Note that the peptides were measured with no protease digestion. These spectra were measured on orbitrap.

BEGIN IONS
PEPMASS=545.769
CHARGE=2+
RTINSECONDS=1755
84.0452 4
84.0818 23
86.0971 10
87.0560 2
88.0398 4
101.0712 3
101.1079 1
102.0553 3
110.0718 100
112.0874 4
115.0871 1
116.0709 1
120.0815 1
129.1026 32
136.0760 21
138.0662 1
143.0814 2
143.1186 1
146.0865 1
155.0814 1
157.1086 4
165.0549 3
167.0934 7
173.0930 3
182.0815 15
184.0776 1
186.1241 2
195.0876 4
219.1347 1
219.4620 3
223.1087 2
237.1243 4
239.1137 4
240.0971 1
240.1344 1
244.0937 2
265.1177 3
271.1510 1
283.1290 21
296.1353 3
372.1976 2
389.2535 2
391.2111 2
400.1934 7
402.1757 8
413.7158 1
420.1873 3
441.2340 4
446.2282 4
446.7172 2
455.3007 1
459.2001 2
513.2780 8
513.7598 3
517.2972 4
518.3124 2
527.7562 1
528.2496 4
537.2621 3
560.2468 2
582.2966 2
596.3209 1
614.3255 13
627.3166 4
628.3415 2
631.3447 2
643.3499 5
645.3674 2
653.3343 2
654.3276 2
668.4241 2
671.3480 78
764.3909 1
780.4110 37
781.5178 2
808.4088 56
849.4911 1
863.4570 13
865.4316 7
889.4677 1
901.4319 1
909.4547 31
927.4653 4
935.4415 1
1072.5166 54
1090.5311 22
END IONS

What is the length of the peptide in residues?
9 amino acid residues.

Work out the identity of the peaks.
imm. E-H2O = 84.0452, imm. L/I = 86.0971, imm. N = 87.0560, imm. E = 102.0553, imm. H = 110.0718, imm. R-NH3 = 112.0874, imm. Y = 136.0760, int. GH-CO = 167.0934, y1 = 182.0815, int. GH = 195.0876, int. HT = 239.1137, int. NE = 244.0937, y2-H2O = 265.1177, b2 = 271.1510, y2 = 283.1290, int. TGH = 296.1353, a3 = 372.1976, b3 = 400.1934, y3-H2O = 402.1757, y3 = 420.1873, b8-H2O²⁺ = 446.2282, b8-NH3²⁺ = 446.7172, y4-H2O = 459.2001, b4 = 513.2780, y5-H2O = 560.2468, b5-H2O = 596.3209, b5 = 614.3255, a6 = 643.3499, b6-H2O = 653.3343, b6 = 671.3480, a7 = 780.4110, b7 = 808.4088, b8 = 909.4547, precursor = 1090.5311

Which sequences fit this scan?
RNEITGHTY
P(correct): 0.99